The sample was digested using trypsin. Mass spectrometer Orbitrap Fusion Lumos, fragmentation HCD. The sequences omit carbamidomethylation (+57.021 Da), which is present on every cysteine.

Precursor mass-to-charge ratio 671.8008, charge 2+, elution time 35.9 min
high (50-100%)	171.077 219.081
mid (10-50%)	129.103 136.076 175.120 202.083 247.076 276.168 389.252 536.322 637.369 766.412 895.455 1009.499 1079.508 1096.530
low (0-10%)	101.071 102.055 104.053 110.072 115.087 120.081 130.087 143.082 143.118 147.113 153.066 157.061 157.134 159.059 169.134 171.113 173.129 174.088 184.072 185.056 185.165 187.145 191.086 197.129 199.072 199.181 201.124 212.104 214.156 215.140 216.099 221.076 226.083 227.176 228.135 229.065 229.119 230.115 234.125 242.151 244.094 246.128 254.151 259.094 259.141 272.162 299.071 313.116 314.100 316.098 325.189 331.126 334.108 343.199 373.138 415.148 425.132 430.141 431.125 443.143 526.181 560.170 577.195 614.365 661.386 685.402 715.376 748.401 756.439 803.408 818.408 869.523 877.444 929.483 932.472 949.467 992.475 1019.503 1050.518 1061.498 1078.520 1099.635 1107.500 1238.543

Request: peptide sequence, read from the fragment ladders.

The precursor m/z of 671.8008 at charge 2+ translates to a neutral mass of 1341.587 Da.

y ladder (C-terminus first), start = water + proton (19.018):
y1 175.120: +156.102 = R
y2 276.168: +101.048 = T
y3 389.252: +113.084 = L/I
y4 536.322: +147.070 = F
y5 637.369: +101.047 = T
y6 766.412: +129.043 = E
y7 895.455: +129.043 = E
y8 1009.499: +114.044 = N
y9 1096.530: +87.031 = S
From the end of the y ladder to the whole peptide (MH+): 246.06 = a gap, perhaps D + M

Stepping through the b ions from the N-terminus, beginning from a proton (1.007):
b2 247.076: +246.069 = a gap, perhaps D + M
b3 334.108: +87.032 = S
b5 577.195: +243.087 = a gap, perhaps D + Q, or E + N, or G + W

That gives [gap 246.069]SNEETFLTR; these steps do not settle the rest. I and L are not distinguished.

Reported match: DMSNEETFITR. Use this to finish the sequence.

246.069 = DM (calculated 246.067)
The peptide's calculated mass is 1341.587 Da.

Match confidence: 99%
Ions assigned:
- 219.081: a2
- 766.412: y6
- 637.369: y5
- 1096.530: y9
- 895.455: y7
- 276.168: y2
- 536.322: y4
- 247.076: b2
- 1009.499: y8
- 389.252: y3
- 175.120: y1
- 202.083: int SN
- 1079.508: y9-NH3
- 120.081: imm. F
- 334.108: b3
- 316.098: b3-H2O
- 877.444: y7-H2O
- 331.126: int SNE
- 244.094: int NE
- 187.145: int IT-CO
- 104.053: imm. M
- 748.401: y6-H2O
- 215.140: int IT
- 992.475: y8-NH3
- 577.195: b5
- 197.129: int IT-H2O
- 1078.520: y9-H2O
- 259.141: y2-NH3
- 430.141: b4-H2O
- 226.083: int NE-H2O
- 102.055: imm. E
- 229.065: b2-H2O
- 216.099: int NE-CO
- 560.170: b5-NH3
- 431.125: b4-NH3
- 174.088: int SN-CO
- 184.072: int SN-H2O
- 313.116: int SNE-H2O
- 259.094: int EE
- 373.138: int NEE